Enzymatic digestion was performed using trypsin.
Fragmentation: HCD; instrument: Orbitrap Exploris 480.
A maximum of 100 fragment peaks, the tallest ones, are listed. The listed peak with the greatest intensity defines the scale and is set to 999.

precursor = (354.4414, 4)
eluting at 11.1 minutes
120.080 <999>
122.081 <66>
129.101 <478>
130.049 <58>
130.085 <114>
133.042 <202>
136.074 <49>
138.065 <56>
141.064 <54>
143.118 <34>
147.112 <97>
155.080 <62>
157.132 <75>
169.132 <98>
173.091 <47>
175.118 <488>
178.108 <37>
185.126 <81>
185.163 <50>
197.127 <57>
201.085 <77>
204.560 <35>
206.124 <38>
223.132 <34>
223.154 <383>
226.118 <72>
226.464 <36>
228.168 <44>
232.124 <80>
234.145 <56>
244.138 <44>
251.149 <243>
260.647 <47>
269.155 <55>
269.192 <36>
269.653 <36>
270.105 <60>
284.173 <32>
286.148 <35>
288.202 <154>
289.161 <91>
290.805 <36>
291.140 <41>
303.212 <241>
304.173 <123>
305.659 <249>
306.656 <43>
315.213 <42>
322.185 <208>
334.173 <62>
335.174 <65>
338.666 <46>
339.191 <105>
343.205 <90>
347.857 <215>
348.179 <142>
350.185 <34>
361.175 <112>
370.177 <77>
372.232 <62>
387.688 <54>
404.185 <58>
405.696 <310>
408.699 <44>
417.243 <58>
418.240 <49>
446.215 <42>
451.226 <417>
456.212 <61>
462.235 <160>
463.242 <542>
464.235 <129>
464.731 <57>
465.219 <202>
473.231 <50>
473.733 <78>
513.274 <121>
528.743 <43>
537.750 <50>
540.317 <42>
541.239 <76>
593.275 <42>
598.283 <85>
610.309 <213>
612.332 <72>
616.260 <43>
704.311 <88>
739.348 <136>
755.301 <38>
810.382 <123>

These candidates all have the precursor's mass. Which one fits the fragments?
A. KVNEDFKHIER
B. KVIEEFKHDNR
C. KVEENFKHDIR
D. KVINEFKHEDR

B, KVIEEFKHDNR. Ion types: b and y; matched: 3 for A, 8 for B, 3 for C and 3 for D.

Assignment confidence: 99%
Labelled peaks: 175.118: y1, 289.161: y2, 404.185: y3, 541.239: y4, 335.174: y5++, 408.699: y6++, 473.231: y7++, 537.750: y8++, 228.168: b2, 528.743: y8-H2O++, 350.185: p-NH3++++, 120.080: Imm-F